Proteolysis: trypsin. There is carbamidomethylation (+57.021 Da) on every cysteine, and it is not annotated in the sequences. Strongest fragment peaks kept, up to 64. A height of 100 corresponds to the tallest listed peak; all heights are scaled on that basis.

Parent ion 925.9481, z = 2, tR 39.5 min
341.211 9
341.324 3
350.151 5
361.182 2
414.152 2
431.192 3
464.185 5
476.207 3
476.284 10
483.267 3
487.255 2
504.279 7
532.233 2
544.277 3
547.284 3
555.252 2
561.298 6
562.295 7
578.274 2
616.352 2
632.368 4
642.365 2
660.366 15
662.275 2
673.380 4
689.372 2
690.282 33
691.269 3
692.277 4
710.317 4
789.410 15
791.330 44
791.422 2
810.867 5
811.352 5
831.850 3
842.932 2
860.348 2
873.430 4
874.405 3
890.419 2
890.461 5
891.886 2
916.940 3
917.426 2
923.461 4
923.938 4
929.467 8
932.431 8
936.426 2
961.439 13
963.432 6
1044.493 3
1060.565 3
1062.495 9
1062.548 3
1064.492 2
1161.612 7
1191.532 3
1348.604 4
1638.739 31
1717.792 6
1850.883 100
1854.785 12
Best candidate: not identified
Measured neutral mass: 1849.882 Da